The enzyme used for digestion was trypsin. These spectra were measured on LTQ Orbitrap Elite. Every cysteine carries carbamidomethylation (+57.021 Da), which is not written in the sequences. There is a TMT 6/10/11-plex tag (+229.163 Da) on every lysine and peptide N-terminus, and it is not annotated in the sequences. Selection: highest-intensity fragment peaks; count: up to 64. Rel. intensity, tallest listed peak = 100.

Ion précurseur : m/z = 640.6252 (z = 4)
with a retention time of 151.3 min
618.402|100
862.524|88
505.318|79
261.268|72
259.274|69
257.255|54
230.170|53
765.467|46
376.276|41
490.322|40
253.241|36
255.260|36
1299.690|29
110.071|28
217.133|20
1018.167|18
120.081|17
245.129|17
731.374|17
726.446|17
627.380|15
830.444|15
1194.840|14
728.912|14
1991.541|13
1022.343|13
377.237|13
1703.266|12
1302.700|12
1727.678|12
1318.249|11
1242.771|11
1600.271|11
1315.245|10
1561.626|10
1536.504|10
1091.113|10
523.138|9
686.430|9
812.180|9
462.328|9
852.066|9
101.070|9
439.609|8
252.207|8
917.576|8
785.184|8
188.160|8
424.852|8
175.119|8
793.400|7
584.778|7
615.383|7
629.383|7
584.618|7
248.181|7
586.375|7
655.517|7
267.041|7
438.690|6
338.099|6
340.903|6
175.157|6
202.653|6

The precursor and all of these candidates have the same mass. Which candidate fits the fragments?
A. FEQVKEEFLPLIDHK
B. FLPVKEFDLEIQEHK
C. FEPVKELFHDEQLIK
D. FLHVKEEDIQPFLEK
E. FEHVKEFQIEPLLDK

FLHVKEEDIQPFLEK, labeled D.

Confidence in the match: 99%
Labelled peaks: 376.276 [y1]; 505.318 [y2]; 618.402 [y3]; 765.467 [y4]; 862.524 [y5]; 377.237 [b1]; 490.322 [b2]; 627.380 [b3]; 726.446 [b4]; 728.912 [b8(2+)]; 462.328 [a2]; 586.375 [internal-VKE]; 731.374 [internal-KEED]; 101.070 [Imm-Q]; 110.071 [Imm-H]; 120.081 [Imm-F]; 230.170 [intact tag]